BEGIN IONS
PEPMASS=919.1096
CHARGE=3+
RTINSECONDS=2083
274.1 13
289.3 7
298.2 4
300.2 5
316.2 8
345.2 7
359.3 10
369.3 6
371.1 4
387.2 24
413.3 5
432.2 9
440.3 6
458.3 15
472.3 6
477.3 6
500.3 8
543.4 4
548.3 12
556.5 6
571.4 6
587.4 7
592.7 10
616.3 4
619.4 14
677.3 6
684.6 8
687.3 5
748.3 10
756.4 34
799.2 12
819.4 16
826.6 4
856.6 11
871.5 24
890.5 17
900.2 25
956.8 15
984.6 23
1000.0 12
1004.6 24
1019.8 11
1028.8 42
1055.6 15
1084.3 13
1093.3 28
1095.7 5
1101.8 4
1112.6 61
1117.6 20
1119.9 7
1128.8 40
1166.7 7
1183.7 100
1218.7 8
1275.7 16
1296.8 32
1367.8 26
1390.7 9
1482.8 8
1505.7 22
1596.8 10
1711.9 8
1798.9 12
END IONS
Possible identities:
1. ISDALAEGSLSDNDAIAGALDHAASTGGR, probability 0.99
Calculated mass: 2754.3056 Da
Matched intensity: 72%
Backbone bonds with an ion: 23 of 28
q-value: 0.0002
Neutral mass: 2754.307 Da
Labelled peaks:
289.3	y3
298.2	b3-H2O
316.2	b3
359.3	a4
369.3	b4-H2O
387.2	b4
472.3	a5
477.3	y5
500.3	b5
543.4	a6
548.3	y6
571.4	b6
592.7	y13^2+
619.4	y7
684.6	y15^2+
756.4	y8
799.2	y17^2+
826.6	b9-H2O
856.6	y18^2+
871.5	y9
900.2	y19^2+
956.8	y20^2+
984.6	y10
1000.0	y21^2+
1019.8	y22-H2O^2+
1028.8	y22^2+
1055.6	y11
1093.3	y23^2+
1112.6	y12
1128.8	y24^2+
1166.7	y13-NH3
1183.7	y13
1296.8	y14
1367.8	y15
1482.8	y16
1596.8	y17
1711.9	y18
1798.9	y19

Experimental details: Conditions of this sample: run type: fraction series; organism: Candidatus Nanohaloarchaeum antarcticus with Halorubrum lacusprofundi (enrichment co-culture); material: cells (whole cell protein extract); extract: SDS-PAGE gel slice, in-gel trypsin digest; fraction: gel slice 52-95 kDa. The protein sample was treated with trypsin for digestion. Note that the instrument was Orbitrap Fusion Lumos. Fragment masses are of low resolution, good to about 0.5 m/z.